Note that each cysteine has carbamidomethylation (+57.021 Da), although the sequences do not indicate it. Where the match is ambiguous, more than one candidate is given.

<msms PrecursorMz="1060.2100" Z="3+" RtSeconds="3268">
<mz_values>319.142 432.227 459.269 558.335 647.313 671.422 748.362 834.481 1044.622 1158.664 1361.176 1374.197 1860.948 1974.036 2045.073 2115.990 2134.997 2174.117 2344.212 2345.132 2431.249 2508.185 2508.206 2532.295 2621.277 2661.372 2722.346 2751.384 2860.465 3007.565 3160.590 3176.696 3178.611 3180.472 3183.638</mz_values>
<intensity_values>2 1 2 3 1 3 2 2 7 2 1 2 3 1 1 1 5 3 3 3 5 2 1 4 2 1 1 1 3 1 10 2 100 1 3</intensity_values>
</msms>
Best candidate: GNFLSQTSGIEAIKENDSENPIYLVNLGR (prob. 99%)
Elemental formula: C138H220N38O48 | Cleavages seen: 16 of 28 | Measured neutral mass: 3177.608 Da
Fragment matches: 319.142 b(3), 432.227 b(4), 459.269 y(4), 558.335 y(5), 647.313 b(6), 671.422 y(6), 748.362 b(7), 834.481 y(7), 1044.622 y(9), 1158.664 y(10), 1374.197 y(25)++, 1860.948 y(16), 1974.036 y(17), 2045.073 y(18), 2134.997 b(20), 2174.117 y(19), 2344.212 y(21), 2345.132 b(22), 2431.249 y(22), 2508.185 b(23), 2532.295 y(23), 2621.277 b(24), 2860.465 y(26), 3007.565 y(27), 3178.611 parent

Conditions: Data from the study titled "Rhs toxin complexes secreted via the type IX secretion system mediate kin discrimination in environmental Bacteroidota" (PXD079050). Species: Chryseobacterium nematophagum. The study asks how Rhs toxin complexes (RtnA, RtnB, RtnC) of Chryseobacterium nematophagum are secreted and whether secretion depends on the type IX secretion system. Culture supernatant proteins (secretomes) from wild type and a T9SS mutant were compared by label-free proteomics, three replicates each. The digest was prepared with trypsin. Tandem mass spectra were obtained on timsTOF HT.